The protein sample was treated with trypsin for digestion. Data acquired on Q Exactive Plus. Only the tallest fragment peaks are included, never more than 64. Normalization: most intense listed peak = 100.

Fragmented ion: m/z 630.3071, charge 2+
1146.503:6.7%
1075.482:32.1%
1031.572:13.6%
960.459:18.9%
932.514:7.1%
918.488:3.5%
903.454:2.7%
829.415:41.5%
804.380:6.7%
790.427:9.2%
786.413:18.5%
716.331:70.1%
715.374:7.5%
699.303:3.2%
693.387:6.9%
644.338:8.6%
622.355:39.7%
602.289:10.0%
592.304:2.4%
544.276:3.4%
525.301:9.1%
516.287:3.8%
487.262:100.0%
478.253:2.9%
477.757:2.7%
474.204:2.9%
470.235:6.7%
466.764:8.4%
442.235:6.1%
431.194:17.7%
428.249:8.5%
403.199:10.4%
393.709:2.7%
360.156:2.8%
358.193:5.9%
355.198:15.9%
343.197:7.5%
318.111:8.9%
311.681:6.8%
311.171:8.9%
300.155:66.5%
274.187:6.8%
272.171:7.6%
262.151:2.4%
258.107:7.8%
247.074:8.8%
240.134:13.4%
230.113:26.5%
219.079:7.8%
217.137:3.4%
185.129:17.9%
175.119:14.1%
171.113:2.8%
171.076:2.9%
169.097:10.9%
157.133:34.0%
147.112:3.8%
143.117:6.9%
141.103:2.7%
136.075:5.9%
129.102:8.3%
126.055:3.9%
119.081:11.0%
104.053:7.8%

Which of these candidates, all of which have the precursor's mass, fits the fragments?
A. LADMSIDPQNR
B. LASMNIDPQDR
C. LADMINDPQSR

C

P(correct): 99%
Fragment annotation:
487.262: y4+
716.331: y6+
300.155: b3+
829.415: y7+
157.133: a2+
1075.482: y9+
960.459: y8+
185.129: b2+
431.194: b4+
175.119: y1+
403.199: a4+
602.289: y5+
318.111: internal ADM
247.074: internal DM
219.079: internal DM-CO
104.053: immonium M
470.235: y4-NH3+
516.287: a5+
544.276: b5+
699.303: y6-NH3+
474.204: internal DMIN
360.156: internal DMI
262.151: y2+